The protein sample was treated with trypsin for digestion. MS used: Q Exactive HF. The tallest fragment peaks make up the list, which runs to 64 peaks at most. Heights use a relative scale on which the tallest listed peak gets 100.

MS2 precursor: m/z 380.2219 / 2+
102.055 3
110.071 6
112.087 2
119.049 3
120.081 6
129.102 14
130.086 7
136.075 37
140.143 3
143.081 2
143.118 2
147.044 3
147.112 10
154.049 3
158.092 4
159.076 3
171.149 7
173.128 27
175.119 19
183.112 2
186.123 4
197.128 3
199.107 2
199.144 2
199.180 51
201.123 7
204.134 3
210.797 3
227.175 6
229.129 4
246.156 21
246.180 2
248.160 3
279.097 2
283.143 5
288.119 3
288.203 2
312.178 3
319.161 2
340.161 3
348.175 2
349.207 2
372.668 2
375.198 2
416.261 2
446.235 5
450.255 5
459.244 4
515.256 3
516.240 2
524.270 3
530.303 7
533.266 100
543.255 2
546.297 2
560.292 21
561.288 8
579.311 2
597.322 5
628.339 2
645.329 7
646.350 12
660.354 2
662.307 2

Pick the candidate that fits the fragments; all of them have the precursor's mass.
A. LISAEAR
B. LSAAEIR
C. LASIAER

Which one? A, LISAEAR.

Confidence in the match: secure
Peaks accounted for: 102.055 -> imm(E), 112.087 -> imm(R-NH3), 158.092 -> y1-NH3, 159.076 -> int. SA, 173.128 -> int. IS-CO, 175.119 -> y1, 183.112 -> int. IS-H2O, 199.180 -> a2, 201.123 -> int. IS, 227.175 -> b2, 229.129 -> y2-NH3, 246.156 -> y2, 288.119 -> int. SAE, 375.198 -> y3, 446.235 -> y4, 515.256 -> y5-H2O, 516.240 -> y5-NH3, 533.266 -> y5, 628.339 -> y6-H2O, 646.350 -> y6